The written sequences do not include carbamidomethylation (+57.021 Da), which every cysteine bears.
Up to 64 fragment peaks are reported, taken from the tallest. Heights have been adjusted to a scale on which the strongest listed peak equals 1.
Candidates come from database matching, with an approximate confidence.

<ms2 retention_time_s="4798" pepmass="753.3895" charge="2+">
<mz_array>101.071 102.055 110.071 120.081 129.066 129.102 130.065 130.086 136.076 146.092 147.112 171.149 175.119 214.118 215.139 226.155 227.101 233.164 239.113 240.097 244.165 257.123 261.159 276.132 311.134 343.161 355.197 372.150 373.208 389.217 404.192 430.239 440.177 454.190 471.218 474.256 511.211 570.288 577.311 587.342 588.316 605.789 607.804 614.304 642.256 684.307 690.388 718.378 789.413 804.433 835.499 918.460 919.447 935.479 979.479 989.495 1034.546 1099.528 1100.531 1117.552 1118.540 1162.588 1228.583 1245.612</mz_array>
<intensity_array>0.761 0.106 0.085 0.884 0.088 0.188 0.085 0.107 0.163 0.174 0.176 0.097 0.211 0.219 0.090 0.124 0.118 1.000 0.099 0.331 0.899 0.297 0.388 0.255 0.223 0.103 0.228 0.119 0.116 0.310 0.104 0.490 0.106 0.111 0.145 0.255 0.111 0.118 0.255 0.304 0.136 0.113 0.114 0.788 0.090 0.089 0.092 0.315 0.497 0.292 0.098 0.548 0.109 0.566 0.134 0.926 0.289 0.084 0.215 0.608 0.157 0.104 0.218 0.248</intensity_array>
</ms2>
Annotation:
147.11 → y1
244.17 → y2
373.21 → y3
474.26 → y4
587.34 → y5
718.38 → y6
789.41 → y7
918.46 → y8
989.50 → y9
1117.55 → y10
1245.61 → y11
261.16 → b2
389.22 → b3
588.32 → b5
129.10 → y1-H2O
130.09 → y1-NH3
226.16 → y2-H2O
355.20 → y3-H2O
1100.53 → y10-NH3
1228.58 → y11-NH3
614.30 → y11-H2O 2+
233.16 → a2
215.14 → internal LT
227.10 → internal EP
257.12 → internal QQ
276.13 → internal FQ
404.19 → internal FQQ
101.07 → imm Q
102.06 → imm E
120.08 → imm F
Call: LFQQAEAMLTEPK
Confidence: near certain, 99%
Calculated monoisotopic mass: 1504.7596 Da | Precursor mass error: +3.2 ppm | Matched intensity: 66% | Backbone bonds with an ion: 11 of 12 | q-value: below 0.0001 | Taxon: Marchantia polymorpha | Measured neutral mass: 1504.764 Da

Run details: The material is from Marchantia polymorpha. Conditions of this sample: run type: fraction series; material: thallus with rhizoids; pooled conditions: Tak-1, Tak-2, Mpfer-1, Mpmri-1; extract: strong cation exchange fractionation; fraction: SCX fraction 8. Protein cleavage by trypsin. For these measurements the instrument was Q Exactive Plus and fragmentation was done by HCD.